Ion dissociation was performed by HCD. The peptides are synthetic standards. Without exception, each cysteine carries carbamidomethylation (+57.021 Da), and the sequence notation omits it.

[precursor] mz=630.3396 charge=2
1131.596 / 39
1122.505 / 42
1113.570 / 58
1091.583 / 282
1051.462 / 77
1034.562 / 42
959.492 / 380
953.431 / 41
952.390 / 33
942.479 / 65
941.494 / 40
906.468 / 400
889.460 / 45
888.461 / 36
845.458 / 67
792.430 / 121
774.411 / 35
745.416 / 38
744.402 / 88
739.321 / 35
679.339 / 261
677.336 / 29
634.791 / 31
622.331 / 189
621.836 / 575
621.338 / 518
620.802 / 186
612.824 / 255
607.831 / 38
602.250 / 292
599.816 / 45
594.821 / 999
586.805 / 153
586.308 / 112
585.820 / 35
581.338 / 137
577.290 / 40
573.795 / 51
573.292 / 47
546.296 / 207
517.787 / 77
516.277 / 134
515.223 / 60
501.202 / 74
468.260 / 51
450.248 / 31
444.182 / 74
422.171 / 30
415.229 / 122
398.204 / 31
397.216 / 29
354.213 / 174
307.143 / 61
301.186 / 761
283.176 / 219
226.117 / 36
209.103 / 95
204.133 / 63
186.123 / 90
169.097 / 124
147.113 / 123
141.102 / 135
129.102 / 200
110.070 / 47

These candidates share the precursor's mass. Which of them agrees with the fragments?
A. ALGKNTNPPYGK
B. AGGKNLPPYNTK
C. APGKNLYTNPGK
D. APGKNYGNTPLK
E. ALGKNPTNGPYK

Select C (APGKNLYTNPGK). Tally of matched b and y ions: 4 for A, 5 for B, 22 for C, 13 for D and 5 for E.

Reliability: confident, 99%
What each peak is: 147.11 y1, 204.13 y2, 301.19 y3, 415.23 y4, 516.28 y5, 679.34 y6, 792.43 y7, 906.47 y8, 1034.56 y9, 517.79 y9^2+, 1091.58 y10, 546.30 y10^2+, 594.82 y11^2+, 169.10 b2, 226.12 b3, 354.21 b4, 468.26 b5, 581.34 b6, 744.40 b7, 845.46 b8, 959.49 b9, 1113.57 b11, 129.10 y1-H2O, 186.12 y2-H2O, 283.18 y3-H2O, 397.22 y4-H2O, 398.20 y4-NH3, 774.41 y7-H2O, 888.46 y8-H2O, 585.82 y11-H2O^2+, 586.31 y11-NH3^2+, 450.25 b5-H2O, 141.10 a2, 621.34 parent-H2O^2+, 586.81 y11-NH3^2+ M+1, 621.84 parent-H2O^2+ M+1